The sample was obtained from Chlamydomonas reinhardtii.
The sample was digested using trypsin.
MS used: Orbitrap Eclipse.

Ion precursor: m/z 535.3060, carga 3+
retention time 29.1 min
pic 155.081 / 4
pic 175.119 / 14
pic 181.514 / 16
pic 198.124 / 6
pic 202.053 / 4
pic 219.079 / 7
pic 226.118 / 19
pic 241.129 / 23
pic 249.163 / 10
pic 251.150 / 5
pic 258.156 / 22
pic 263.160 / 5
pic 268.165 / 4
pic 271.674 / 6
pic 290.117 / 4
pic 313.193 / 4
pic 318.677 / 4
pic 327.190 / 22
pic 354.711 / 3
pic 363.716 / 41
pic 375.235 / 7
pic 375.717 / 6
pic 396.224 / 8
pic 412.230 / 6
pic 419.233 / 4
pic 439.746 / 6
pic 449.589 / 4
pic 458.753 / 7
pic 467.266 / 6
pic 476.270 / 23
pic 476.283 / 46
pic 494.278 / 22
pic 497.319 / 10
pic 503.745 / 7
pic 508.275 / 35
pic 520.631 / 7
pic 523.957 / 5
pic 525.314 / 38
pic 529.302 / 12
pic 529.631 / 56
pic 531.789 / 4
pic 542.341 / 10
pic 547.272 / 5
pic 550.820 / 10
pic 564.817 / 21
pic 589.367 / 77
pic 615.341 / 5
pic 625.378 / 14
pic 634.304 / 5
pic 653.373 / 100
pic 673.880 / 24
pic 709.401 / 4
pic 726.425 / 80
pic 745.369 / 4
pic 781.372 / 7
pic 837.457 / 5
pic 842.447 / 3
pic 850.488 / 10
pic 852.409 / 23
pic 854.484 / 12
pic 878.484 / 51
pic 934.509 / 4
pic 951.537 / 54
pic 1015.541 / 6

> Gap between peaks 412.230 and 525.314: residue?
The observed gap, 113.084, agrees with the residue mass of leucine or isoleucine (L/I), 113.084.

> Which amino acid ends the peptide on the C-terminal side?
R = arginine.

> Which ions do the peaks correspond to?
internal-PG (155.08), y1 (175.12), internal-QP-CO (198.12), internal-QP (226.12), b2-NH3 (241.13), internal-HL (251.15), b2 (258.16), b5(2+) (263.16), internal-PGL (268.17), b6-NH3(2+) (318.68), b6(2+) (327.19), y6-H2O(2+) (354.71), y6(2+) (363.72), y3 (375.24), b7(2+) (375.72), internal-PGLQ (396.22), b4 (412.23), y7-NH3(2+) (419.23), b8(2+) (439.75), y12(3+) (449.59), y8-H2O(2+) (467.27), y8(2+) (476.27), y4 (476.28), a5 (497.32), b9(2+) (508.28), b5 (525.31), parent-H2O(3+) (529.30), parent-NH3(3+) (529.63), y9-NH3(2+) (531.79), b10(2+) (564.82), y5 (589.37), b11(2+) (615.34), a6 (625.38), b6 (653.37), y12(2+) (673.88), y6-NH3 (709.40), y6 (726.43), y7-NH3 (837.46), a8 (850.49), y7 (854.48), b8 (878.48), y8-NH3 (934.51), y8 (951.54), b9 (1015.54)

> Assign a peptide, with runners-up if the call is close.
TRPGLQPQHLTSLR 99%